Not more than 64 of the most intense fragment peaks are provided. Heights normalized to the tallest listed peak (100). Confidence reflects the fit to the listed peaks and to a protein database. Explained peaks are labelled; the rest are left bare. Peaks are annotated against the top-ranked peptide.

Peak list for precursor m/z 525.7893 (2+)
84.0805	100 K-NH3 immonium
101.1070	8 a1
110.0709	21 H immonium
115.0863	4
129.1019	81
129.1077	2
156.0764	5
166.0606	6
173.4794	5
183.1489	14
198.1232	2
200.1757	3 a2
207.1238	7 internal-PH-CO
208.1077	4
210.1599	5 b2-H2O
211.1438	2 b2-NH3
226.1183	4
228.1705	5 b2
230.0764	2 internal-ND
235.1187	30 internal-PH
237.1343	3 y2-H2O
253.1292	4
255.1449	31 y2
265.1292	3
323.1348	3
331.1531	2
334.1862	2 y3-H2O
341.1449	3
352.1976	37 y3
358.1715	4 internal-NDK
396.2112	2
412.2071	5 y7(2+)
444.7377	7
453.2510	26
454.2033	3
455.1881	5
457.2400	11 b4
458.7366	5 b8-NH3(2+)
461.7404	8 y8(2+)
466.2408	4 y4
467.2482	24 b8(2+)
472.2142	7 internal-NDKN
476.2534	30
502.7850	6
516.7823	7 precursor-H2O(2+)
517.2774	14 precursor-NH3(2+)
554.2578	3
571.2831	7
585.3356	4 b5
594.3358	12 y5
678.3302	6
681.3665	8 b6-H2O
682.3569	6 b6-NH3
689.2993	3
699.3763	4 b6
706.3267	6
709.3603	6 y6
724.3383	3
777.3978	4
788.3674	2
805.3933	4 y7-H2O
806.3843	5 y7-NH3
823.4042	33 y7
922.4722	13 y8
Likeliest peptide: KVNDKNPHV (0.99)
PTMs: none | Chemical formula: C45H75N15O14 | Monoisotopic mass: 1049.5618 Da | Matched intensity: 63% | Species: Homo sapiens | Neutral mass: 1049.564 Da | Residues whose order the peaks leave open: none

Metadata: organism=Homo sapiens. Peptides analyzed as is, no protease digest. MS2 spectra: HCD, acquired on Orbitrap Fusion.